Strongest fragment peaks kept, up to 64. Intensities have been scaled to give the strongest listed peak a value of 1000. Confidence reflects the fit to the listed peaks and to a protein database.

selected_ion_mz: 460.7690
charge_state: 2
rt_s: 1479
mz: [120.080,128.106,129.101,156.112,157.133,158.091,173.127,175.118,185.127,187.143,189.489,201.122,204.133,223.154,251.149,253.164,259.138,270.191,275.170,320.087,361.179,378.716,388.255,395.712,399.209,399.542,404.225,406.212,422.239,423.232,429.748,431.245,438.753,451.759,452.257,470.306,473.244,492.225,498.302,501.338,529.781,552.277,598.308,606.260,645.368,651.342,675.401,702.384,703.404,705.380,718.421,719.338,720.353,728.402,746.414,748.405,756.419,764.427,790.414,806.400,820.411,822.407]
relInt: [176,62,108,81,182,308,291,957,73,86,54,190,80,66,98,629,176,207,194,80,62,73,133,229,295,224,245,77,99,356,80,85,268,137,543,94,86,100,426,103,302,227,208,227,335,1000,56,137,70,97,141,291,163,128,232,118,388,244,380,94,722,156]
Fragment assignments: imm F 120.080, y1-NH3 158.091, y1 175.118, b2-NH3 253.164, y2-NH3 259.138, b2 270.191, y6-NH3(2+) 395.712, y6(2+) 404.225, y3 423.232, parent-H2O(2+) 451.759, parent-NH3(2+) 452.257, a4 470.306, b4 498.302, y4 552.277, b5 645.368, y5 651.342, a6 718.421, b6-H2O 728.402, b6 746.414, y6-NH3 790.414
Putative IDs:
1. IRVEFTR [99%]
Mods: none | Theoretical neutral mass: 919.5240 Da | Precursor error: -0.5 ppm | Share of listed intensity explained: 51% | Taxon: Caenorhabditis elegans

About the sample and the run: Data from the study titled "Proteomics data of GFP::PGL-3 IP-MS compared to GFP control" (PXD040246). Source species: Caenorhabditis elegans. Immunoprecipitation-mass spectrometry was used to identify protein components of PGL granules in heat-stressed Caenorhabditis elegans embryos. GFP::PGL-3 was pulled down with GFP-Trap beads from extracts of embryos grown at 26 °C and compared with a GFP-only control pull-down. Sample conditions: material: embryos; treatment: heat stress (26 °C); extract: GFP-Trap immunoprecipitation. Protease for the digest: trypsin. Note that the data were acquired on Orbitrap Exploris 480 with HCD fragmentation.